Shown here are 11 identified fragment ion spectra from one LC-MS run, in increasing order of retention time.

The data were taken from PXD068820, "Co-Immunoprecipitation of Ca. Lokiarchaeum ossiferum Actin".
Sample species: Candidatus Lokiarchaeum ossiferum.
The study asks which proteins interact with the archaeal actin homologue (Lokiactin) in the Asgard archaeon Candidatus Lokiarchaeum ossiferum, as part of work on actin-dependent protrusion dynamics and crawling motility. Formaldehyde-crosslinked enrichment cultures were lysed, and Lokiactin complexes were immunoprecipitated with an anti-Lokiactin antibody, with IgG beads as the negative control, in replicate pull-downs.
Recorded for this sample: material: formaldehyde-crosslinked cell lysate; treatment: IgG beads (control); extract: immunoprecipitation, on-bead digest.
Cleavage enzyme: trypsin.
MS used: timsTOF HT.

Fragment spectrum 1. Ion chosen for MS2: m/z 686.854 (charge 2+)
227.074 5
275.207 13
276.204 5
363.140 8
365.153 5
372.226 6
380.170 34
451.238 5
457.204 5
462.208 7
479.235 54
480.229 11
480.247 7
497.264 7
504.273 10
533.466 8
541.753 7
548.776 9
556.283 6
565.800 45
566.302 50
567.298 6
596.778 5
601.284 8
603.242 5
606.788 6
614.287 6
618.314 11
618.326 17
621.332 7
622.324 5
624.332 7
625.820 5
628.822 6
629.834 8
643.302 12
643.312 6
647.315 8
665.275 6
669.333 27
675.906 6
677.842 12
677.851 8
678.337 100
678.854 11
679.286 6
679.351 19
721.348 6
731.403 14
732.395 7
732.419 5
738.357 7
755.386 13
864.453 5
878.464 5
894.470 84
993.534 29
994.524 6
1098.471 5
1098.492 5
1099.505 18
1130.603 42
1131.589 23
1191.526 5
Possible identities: {"NQHVYLNNDKK": "secure"}
Calculated monoisotopic mass: 1371.6895 Da
Intensity explained: 64%
Fragment ions:
227.074 5 ?
275.207 13 y2
276.204 5 ?
363.140 8 b3-NH3
365.153 5 ?
372.226 6 y3-H2O
380.170 34 b3
451.238 5 a4
457.204 5 internal-LNND
462.208 7 b4-NH3
479.235 54 b4
480.229 11 ?
480.247 7 ?
497.264 7 y8²⁺
504.273 10 y4
533.466 8 ?
541.753 7 ?
548.776 9 ?
556.283 6 ?
565.800 45 y9²⁺
566.302 50 y9²⁺ iso1
567.298 6 ?
596.778 5 ?
601.284 8 y5-NH3
603.242 5 ?
606.788 6 ?
614.287 6 ?
618.314 11 ?
618.326 17 y5
621.332 7 ?
622.324 5 ?
624.332 7 ?
625.820 5 ?
628.822 6 ?
629.834 8 y10²⁺
643.302 12 ?
643.312 6 ?
647.315 8 ?
665.275 6 ?
669.333 27 ?
675.906 6 ?
677.842 12 ?
677.851 8 precursor-H2O²⁺
678.337 100 precursor-NH3²⁺
678.854 11 ?
679.286 6 ?
679.351 19 ?
721.348 6 ?
731.403 14 y6
732.395 7 ?
732.419 5 ?
738.357 7 b6-NH3
755.386 13 b6
864.453 5 ?
878.464 5 ?
894.470 84 y7
993.534 29 y8
994.524 6 ?
1098.471 5 ?
1098.492 5 b9
1099.505 18 ?
1130.603 42 y9
1131.589 23 ?
1191.526 5 ?

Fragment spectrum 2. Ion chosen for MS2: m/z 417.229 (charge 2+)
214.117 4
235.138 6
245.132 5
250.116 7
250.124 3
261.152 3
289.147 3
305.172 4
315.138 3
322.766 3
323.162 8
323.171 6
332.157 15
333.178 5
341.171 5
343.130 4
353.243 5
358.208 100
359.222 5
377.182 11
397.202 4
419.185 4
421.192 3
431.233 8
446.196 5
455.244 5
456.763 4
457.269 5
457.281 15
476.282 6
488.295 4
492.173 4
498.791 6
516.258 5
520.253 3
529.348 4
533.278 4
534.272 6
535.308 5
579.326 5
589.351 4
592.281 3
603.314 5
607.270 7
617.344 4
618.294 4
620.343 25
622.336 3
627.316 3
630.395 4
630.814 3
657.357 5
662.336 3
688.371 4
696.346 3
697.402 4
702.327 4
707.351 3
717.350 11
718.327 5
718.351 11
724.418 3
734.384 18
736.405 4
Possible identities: {"VNYVPNK": "secure"}
Calculated monoisotopic mass: 832.4443 Da
Intensity explained: 42%
Fragment ions:
214.117 4 b2
235.138 6 ?
245.132 5 ?
250.116 7 ?
250.124 3 ?
261.152 3 y2
289.147 3 ?
305.172 4 ?
315.138 3 ?
322.766 3 ?
323.162 8 ?
323.171 6 ?
332.157 15 ?
333.178 5 ?
341.171 5 ?
343.130 4 ?
353.243 5 ?
358.208 100 y3
359.222 5 ?
377.182 11 b3
397.202 4 ?
419.185 4 ?
421.192 3 ?
431.233 8 ?
446.196 5 ?
455.244 5 ?
456.763 4 ?
457.269 5 ?
457.281 15 y4
476.282 6 ?
488.295 4 ?
492.173 4 ?
498.791 6 ?
516.258 5 ?
520.253 3 ?
529.348 4 ?
533.278 4 ?
534.272 6 ?
535.308 5 ?
579.326 5 ?
589.351 4 ?
592.281 3 ?
603.314 5 y5-NH3
607.270 7 ?
617.344 4 ?
618.294 4 ?
620.343 25 y5
622.336 3 ?
627.316 3 ?
630.395 4 ?
630.814 3 ?
657.357 5 ?
662.336 3 ?
688.371 4 ?
696.346 3 ?
697.402 4 ?
702.327 4 ?
707.351 3 ?
717.350 11 y6-NH3
718.327 5 ?
718.351 11 ?
724.418 3 ?
734.384 18 y6
736.405 4 ?

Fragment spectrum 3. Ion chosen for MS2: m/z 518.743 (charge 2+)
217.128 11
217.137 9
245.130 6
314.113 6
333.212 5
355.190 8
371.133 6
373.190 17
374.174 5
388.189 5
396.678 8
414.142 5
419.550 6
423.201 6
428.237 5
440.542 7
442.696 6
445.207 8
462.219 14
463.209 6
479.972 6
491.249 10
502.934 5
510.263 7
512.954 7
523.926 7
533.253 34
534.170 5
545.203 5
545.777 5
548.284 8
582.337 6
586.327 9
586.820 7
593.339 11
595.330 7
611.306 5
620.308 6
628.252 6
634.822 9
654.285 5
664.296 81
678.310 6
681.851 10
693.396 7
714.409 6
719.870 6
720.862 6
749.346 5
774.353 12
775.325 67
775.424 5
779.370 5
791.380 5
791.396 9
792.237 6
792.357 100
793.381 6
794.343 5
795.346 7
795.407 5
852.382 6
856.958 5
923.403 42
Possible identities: {"LMQMAGEEK": "secure"}
Calculated monoisotopic mass: 1035.4729 Da
Intensity explained: 53%
Fragment ions:
217.128 11 ?
217.137 9 a2
245.130 6 b2
314.113 6 ?
333.212 5 ?
355.190 8 ?
371.133 6 ?
373.190 17 b3
374.174 5 ?
388.189 5 ?
396.678 8 y7²⁺
414.142 5 ?
419.550 6 ?
423.201 6 ?
428.237 5 ?
440.542 7 ?
442.696 6 ?
445.207 8 ?
462.219 14 y4
463.209 6 ?
479.972 6 ?
491.249 10 ?
502.934 5 ?
510.263 7 ?
512.954 7 ?
523.926 7 ?
533.253 34 y5
534.170 5 ?
545.203 5 ?
545.777 5 ?
548.284 8 ?
582.337 6 ?
586.327 9 ?
586.820 7 ?
593.339 11 ?
595.330 7 ?
611.306 5 ?
620.308 6 ?
628.252 6 ?
634.822 9 ?
654.285 5 ?
664.296 81 y6
678.310 6 ?
681.851 10 ?
693.396 7 ?
714.409 6 ?
719.870 6 ?
720.862 6 ?
749.346 5 ?
774.353 12 y7-H2O
775.325 67 y7-NH3
775.424 5 ?
779.370 5 ?
791.380 5 ?
791.396 9 ?
792.237 6 ?
792.357 100 y7
793.381 6 ?
794.343 5 ?
795.346 7 ?
795.407 5 ?
852.382 6 ?
856.958 5 ?
923.403 42 y8

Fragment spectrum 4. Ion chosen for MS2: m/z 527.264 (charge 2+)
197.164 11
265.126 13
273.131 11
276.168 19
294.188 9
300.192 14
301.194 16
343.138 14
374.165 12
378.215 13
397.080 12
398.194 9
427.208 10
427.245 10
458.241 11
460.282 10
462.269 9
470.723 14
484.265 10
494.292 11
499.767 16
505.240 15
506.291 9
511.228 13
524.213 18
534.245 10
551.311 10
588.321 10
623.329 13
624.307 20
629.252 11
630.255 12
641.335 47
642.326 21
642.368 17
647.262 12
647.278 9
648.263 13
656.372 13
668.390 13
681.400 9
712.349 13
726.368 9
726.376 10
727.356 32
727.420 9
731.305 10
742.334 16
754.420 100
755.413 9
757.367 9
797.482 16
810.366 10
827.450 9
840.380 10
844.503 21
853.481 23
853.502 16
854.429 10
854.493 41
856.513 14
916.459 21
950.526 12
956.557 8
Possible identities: {"HYVC[+57.0215]SIFK": "probable"}
Calculated monoisotopic mass: 1052.5113 Da
Intensity explained: 8%
Fragment ions:
197.164 11 ?
265.126 13 ?
273.131 11 a2
276.168 19 ?
294.188 9 ?
300.192 14 ?
301.194 16 ?
343.138 14 ?
374.165 12 ?
378.215 13 ?
397.080 12 ?
398.194 9 ?
427.208 10 ?
427.245 10 ?
458.241 11 ?
460.282 10 ?
462.269 9 ?
470.723 14 ?
484.265 10 ?
494.292 11 y4
499.767 16 ?
505.240 15 ?
506.291 9 ?
511.228 13 ?
524.213 18 ?
534.245 10 ?
551.311 10 ?
588.321 10 ?
623.329 13 ?
624.307 20 ?
629.252 11 b5-H2O
630.255 12 ?
641.335 47 ?
642.326 21 ?
642.368 17 ?
647.262 12 b5
647.278 9 ?
648.263 13 ?
656.372 13 ?
668.390 13 ?
681.400 9 ?
712.349 13 ?
726.368 9 ?
726.376 10 ?
727.356 32 ?
727.420 9 ?
731.305 10 ?
742.334 16 b6-H2O
754.420 100 ?
755.413 9 ?
757.367 9 ?
797.482 16 ?
810.366 10 ?
827.450 9 ?
840.380 10 ?
844.503 21 ?
853.481 23 ?
853.502 16 ?
854.429 10 ?
854.493 41 ?
856.513 14 ?
916.459 21 y7
950.526 12 ?
956.557 8 ?

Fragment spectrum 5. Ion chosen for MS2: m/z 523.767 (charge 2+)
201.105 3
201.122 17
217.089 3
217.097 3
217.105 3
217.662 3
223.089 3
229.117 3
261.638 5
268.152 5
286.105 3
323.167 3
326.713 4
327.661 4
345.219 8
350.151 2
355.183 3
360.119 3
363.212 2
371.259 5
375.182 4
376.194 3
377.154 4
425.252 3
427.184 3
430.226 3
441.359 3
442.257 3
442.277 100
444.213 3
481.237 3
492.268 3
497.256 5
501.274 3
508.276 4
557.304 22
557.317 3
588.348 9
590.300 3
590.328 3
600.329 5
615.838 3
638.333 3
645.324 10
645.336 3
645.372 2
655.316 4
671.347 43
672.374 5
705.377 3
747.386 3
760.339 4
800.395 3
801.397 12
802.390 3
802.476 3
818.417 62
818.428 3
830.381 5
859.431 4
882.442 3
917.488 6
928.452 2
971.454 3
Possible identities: {"EVFNDPGLR": "secure"}
Calculated monoisotopic mass: 1045.5193 Da
Intensity explained: 61%
Fragment ions:
201.105 3 ?
201.122 17 a2
217.089 3 ?
217.097 3 ?
217.105 3 ?
217.662 3 ?
223.089 3 ?
229.117 3 b2
261.638 5 ?
268.152 5 ?
286.105 3 ?
323.167 3 ?
326.713 4 ?
327.661 4 y6-NH3²⁺
345.219 8 y3
350.151 2 ?
355.183 3 ?
360.119 3 ?
363.212 2 ?
371.259 5 ?
375.182 4 ?
376.194 3 b3
377.154 4 ?
425.252 3 y4-NH3
427.184 3 ?
430.226 3 ?
441.359 3 ?
442.257 3 ?
442.277 100 y4
444.213 3 ?
481.237 3 ?
492.268 3 ?
497.256 5 ?
501.274 3 ?
508.276 4 ?
557.304 22 y5
557.317 3 ?
588.348 9 ?
590.300 3 ?
590.328 3 ?
600.329 5 ?
615.838 3 ?
638.333 3 ?
645.324 10 ?
645.336 3 ?
645.372 2 ?
655.316 4 ?
671.347 43 y6
672.374 5 ?
705.377 3 ?
747.386 3 ?
760.339 4 ?
800.395 3 y7-H2O
801.397 12 y7-NH3
802.390 3 ?
802.476 3 ?
818.417 62 y7
818.428 3 ?
830.381 5 ?
859.431 4 ?
882.442 3 ?
917.488 6 y8
928.452 2 ?
971.454 3 ?

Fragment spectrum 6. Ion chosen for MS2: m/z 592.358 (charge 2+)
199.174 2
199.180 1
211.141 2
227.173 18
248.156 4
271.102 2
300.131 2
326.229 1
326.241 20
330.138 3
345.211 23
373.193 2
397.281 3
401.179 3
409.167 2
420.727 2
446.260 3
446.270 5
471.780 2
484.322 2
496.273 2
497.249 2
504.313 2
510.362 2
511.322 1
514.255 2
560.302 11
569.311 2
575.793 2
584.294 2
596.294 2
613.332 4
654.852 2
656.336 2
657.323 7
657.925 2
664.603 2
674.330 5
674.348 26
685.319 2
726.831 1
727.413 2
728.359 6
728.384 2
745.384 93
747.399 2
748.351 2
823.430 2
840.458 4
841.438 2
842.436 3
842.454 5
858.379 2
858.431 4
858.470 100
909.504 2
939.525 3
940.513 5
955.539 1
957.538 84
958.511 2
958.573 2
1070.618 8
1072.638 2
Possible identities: {"LLVLANNTPTK": "secure"}
Calculated monoisotopic mass: 1182.6972 Da
Intensity explained: 85%
Fragment ions:
199.174 2 ?
199.180 1 a2
211.141 2 ?
227.173 18 b2
248.156 4 y2
271.102 2 ?
300.131 2 internal-ANN
326.229 1 ?
326.241 20 b3
330.138 3 internal-NNT
345.211 23 y3
373.193 2 y7²⁺
397.281 3 internal-LVLA
401.179 3 internal-ANNT
409.167 2 ?
420.727 2 y8-H2O²⁺
446.260 3 y4
446.270 5 ?
471.780 2 ?
484.322 2 ?
496.273 2 ?
497.249 2 ?
504.313 2 ?
510.362 2 b5
511.322 1 ?
514.255 2 ?
560.302 11 y5
569.311 2 ?
575.793 2 ?
584.294 2 ?
596.294 2 ?
613.332 4 ?
654.852 2 ?
656.336 2 y6-H2O
657.323 7 y6-NH3
657.925 2 ?
664.603 2 ?
674.330 5 ?
674.348 26 y6
685.319 2 ?
726.831 1 ?
727.413 2 ?
728.359 6 y7-NH3
728.384 2 ?
745.384 93 y7
747.399 2 ?
748.351 2 ?
823.430 2 ?
840.458 4 y8-H2O
841.438 2 y8-NH3
842.436 3 y8-NH3 iso1
842.454 5 ?
858.379 2 ?
858.431 4 ?
858.470 100 y8
909.504 2 ?
939.525 3 y9-H2O
940.513 5 y9-NH3
955.539 1 ?
957.538 84 y9
958.511 2 ?
958.573 2 ?
1070.618 8 y10
1072.638 2 ?

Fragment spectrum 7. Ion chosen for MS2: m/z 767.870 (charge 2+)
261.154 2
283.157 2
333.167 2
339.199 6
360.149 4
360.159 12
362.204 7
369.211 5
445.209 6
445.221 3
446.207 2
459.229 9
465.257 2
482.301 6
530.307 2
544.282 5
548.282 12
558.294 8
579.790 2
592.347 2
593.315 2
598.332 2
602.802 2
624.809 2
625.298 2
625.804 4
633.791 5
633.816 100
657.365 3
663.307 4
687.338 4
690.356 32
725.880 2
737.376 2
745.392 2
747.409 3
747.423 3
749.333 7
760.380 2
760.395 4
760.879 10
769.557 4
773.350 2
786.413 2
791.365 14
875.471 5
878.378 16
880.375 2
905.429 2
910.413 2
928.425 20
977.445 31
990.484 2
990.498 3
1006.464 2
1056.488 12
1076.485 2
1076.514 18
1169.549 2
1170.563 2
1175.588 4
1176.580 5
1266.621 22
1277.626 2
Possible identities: {"IDMVVVEDTEEQK": "probable"}
Calculated monoisotopic mass: 1533.7232 Da
Intensity explained: 23%
Fragment ions:
261.154 2 ?
283.157 2 ?
333.167 2 ?
339.199 6 ?
360.149 4 ?
360.159 12 b3
362.204 7 ?
369.211 5 ?
445.209 6 ?
445.221 3 ?
446.207 2 ?
459.229 9 b4
465.257 2 ?
482.301 6 ?
530.307 2 ?
544.282 5 ?
548.282 12 ?
558.294 8 b5
579.790 2 ?
592.347 2 ?
593.315 2 ?
598.332 2 ?
602.802 2 ?
624.809 2 ?
625.298 2 ?
625.804 4 ?
633.791 5 ?
633.816 100 ?
657.365 3 b6
663.307 4 ?
687.338 4 ?
690.356 32 ?
725.880 2 ?
737.376 2 ?
745.392 2 ?
747.409 3 ?
747.423 3 ?
749.333 7 y6
760.380 2 ?
760.395 4 ?
760.879 10 ?
769.557 4 ?
773.350 2 ?
786.413 2 b7
791.365 14 ?
875.471 5 ?
878.378 16 y7
880.375 2 ?
905.429 2 ?
910.413 2 ?
928.425 20 ?
977.445 31 y8
990.484 2 ?
990.498 3 ?
1006.464 2 ?
1056.488 12 ?
1076.485 2 ?
1076.514 18 y9
1169.549 2 ?
1170.563 2 ?
1175.588 4 y10
1176.580 5 ?
1266.621 22 ?
1277.626 2 ?

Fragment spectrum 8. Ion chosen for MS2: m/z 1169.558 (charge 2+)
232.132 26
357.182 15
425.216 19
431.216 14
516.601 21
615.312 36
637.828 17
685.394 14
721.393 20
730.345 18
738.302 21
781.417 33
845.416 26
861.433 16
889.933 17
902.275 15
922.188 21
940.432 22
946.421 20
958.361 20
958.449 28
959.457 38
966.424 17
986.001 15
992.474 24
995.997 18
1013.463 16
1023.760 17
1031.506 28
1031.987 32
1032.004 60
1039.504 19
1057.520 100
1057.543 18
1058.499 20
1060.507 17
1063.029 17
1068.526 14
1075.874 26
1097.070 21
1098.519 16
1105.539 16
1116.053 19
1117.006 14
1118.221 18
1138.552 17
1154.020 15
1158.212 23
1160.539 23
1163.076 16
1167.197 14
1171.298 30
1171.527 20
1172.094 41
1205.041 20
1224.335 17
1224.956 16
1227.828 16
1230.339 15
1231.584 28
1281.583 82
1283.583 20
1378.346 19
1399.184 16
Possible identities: {"EFPQLDDIVPAM[+15.9949]GYNDEQIK": "probable"}
Calculated monoisotopic mass: 2337.0835 Da
Intensity explained: 28%
Fragment ions:
232.132 26 ?
357.182 15 ?
425.216 19 ?
431.216 14 ?
516.601 21 ?
615.312 36 b5
637.828 17 ?
685.394 14 ?
721.393 20 ?
730.345 18 b6
738.302 21 ?
781.417 33 ?
845.416 26 ?
861.433 16 ?
889.933 17 ?
902.275 15 ?
922.188 21 ?
940.432 22 b8-H2O
946.421 20 ?
958.361 20 ?
958.449 28 b8
959.457 38 ?
966.424 17 ?
986.001 15 ?
992.474 24 ?
995.997 18 ?
1013.463 16 ?
1023.760 17 ?
1031.506 28 y18²⁺
1031.987 32 ?
1032.004 60 y18²⁺ iso1
1039.504 19 b9-H2O
1057.520 100 b9
1057.543 18 ?
1058.499 20 ?
1060.507 17 ?
1063.029 17 ?
1068.526 14 ?
1075.874 26 ?
1097.070 21 ?
1098.519 16 ?
1105.539 16 ?
1116.053 19 ?
1117.006 14 ?
1118.221 18 ?
1138.552 17 ?
1154.020 15 ?
1158.212 23 ?
1160.539 23 precursor-H2O²⁺
1163.076 16 ?
1167.197 14 ?
1171.298 30 ?
1171.527 20 ?
1172.094 41 ?
1205.041 20 ?
1224.335 17 ?
1224.956 16 ?
1227.828 16 ?
1230.339 15 ?
1231.584 28 ?
1281.583 82 y11
1283.583 20 ?
1378.346 19 ?
1399.184 16 ?

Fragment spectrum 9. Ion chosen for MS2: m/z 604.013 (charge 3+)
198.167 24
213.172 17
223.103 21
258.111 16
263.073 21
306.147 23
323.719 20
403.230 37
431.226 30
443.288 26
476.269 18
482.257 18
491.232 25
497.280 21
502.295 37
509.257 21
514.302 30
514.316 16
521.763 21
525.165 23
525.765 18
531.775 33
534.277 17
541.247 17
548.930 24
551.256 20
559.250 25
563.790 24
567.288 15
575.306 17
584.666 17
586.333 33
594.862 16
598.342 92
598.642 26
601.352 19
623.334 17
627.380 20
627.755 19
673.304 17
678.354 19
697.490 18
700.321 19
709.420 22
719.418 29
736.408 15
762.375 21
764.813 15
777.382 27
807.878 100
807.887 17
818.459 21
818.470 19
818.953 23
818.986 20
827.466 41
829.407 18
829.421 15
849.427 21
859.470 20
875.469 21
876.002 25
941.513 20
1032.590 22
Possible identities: {"RAFTFLESTLISLRR": "probable"}
Calculated monoisotopic mass: 1809.0261 Da
Intensity explained: 18%
Fragment ions:
198.167 24 ?
213.172 17 ?
223.103 21 ?
258.111 16 ?
263.073 21 ?
306.147 23 ?
323.719 20 ?
403.230 37 ?
431.226 30 ?
443.288 26 ?
476.269 18 b4
482.257 18 ?
491.232 25 ?
497.280 21 ?
502.295 37 ?
509.257 21 ?
514.302 30 ?
514.316 16 y4-NH3
521.763 21 ?
525.165 23 ?
525.765 18 ?
531.775 33 ?
534.277 17 ?
541.247 17 ?
548.930 24 ?
551.256 20 ?
559.250 25 ?
563.790 24 ?
567.288 15 ?
575.306 17 b10-NH3²⁺
584.666 17 ?
586.333 33 ?
594.862 16 ?
598.342 92 precursor-NH3³⁺
598.642 26 ?
601.352 19 ?
623.334 17 b5
627.380 20 ?
627.755 19 ?
673.304 17 ?
678.354 19 ?
697.490 18 ?
700.321 19 ?
709.420 22 y12-H2O²⁺
719.418 29 ?
736.408 15 b6
762.375 21 ?
764.813 15 ?
777.382 27 ?
807.878 100 ?
807.887 17 ?
818.459 21 b14²⁺
818.470 19 ?
818.953 23 y14-NH3²⁺
818.986 20 ?
827.466 41 y14²⁺
829.407 18 ?
829.421 15 ?
849.427 21 ?
859.470 20 ?
875.469 21 ?
876.002 25 ?
941.513 20 ?
1032.590 22 ?

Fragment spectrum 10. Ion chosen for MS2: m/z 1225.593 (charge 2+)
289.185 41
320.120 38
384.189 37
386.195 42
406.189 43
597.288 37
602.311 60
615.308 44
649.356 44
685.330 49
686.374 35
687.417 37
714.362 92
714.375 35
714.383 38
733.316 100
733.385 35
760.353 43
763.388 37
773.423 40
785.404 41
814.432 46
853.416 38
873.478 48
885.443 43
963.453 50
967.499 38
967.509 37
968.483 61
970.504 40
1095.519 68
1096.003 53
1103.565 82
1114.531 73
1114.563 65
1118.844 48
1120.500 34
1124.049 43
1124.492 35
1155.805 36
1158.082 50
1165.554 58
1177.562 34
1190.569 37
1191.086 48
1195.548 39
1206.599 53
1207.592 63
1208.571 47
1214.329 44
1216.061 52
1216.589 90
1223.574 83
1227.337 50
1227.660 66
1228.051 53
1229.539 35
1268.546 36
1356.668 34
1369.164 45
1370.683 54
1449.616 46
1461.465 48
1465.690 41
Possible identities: {"EVSDAIVASIEMGPSNFTPTDAAK": "probable"}
Calculated monoisotopic mass: 2449.1683 Da
Intensity explained: 19%
Fragment ions:
289.185 41 y3
320.120 38 ?
384.189 37 ?
386.195 42 ?
406.189 43 ?
597.288 37 b6-H2O
602.311 60 y6
615.308 44 b6
649.356 44 ?
685.330 49 ?
686.374 35 a7
687.417 37 ?
714.362 92 b7
714.375 35 ?
714.383 38 ?
733.316 100 ?
733.385 35 ?
760.353 43 ?
763.388 37 ?
773.423 40 ?
785.404 41 b8
814.432 46 ?
853.416 38 ?
873.478 48 ?
885.443 43 ?
963.453 50 ?
967.499 38 ?
967.509 37 b10-H2O
968.483 61 ?
970.504 40 ?
1095.519 68 ?
1096.003 53 ?
1103.565 82 ?
1114.531 73 ?
1114.563 65 b11
1118.844 48 ?
1120.500 34 ?
1124.049 43 ?
1124.492 35 ?
1155.805 36 ?
1158.082 50 ?
1165.554 58 ?
1177.562 34 ?
1190.569 37 ?
1191.086 48 ?
1195.548 39 ?
1206.599 53 ?
1207.592 63 ?
1208.571 47 ?
1214.329 44 ?
1216.061 52 ?
1216.589 90 precursor-H2O²⁺
1223.574 83 ?
1227.337 50 ?
1227.660 66 ?
1228.051 53 ?
1229.539 35 ?
1268.546 36 ?
1356.668 34 ?
1369.164 45 ?
1370.683 54 ?
1449.616 46 ?
1461.465 48 ?
1465.690 41 y14

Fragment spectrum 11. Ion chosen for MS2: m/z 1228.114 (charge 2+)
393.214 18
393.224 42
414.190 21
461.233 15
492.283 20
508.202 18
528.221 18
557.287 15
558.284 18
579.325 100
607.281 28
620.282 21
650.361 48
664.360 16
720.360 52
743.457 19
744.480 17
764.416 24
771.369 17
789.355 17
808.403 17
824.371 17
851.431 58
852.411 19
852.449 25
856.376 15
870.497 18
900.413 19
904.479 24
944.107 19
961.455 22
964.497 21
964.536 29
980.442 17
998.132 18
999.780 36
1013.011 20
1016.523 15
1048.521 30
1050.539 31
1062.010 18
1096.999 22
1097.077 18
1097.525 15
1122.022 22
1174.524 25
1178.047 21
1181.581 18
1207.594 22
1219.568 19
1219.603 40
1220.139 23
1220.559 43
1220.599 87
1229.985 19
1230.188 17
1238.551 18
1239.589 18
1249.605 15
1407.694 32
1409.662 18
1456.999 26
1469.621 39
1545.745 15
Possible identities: {"VYSGAEISQLAENEISNASVFAR": "secure"}
Calculated monoisotopic mass: 2454.2027 Da
Intensity explained: 33%
Fragment ions:
393.214 18 ?
393.224 42 y3
414.190 21 ?
461.233 15 ?
492.283 20 y4
508.202 18 ?
528.221 18 ?
557.287 15 ?
558.284 18 ?
579.325 100 y5
607.281 28 b6
620.282 21 ?
650.361 48 y6
664.360 16 ?
720.360 52 b7
743.457 19 ?
744.480 17 ?
764.416 24 y7
771.369 17 ?
789.355 17 ?
808.403 17 ?
824.371 17 ?
851.431 58 y8
852.411 19 ?
852.449 25 ?
856.376 15 ?
870.497 18 ?
900.413 19 ?
904.479 24 ?
944.107 19 ?
961.455 22 ?
964.497 21 ?
964.536 29 y9
980.442 17 ?
998.132 18 ?
999.780 36 ?
1013.011 20 ?
1016.523 15 y19-NH3²⁺
1048.521 30 b10
1050.539 31 ?
1062.010 18 ?
1096.999 22 ?
1097.077 18 ?
1097.525 15 ?
1122.022 22 ?
1174.524 25 ?
1178.047 21 ?
1181.581 18 ?
1207.594 22 y11
1219.568 19 ?
1219.603 40 precursor-NH3²⁺
1220.139 23 ?
1220.559 43 ?
1220.599 87 ?
1229.985 19 ?
1230.188 17 ?
1238.551 18 ?
1239.589 18 ?
1249.605 15 ?
1407.694 32 y13
1409.662 18 ?
1456.999 26 ?
1469.621 39 ?
1545.745 15 ?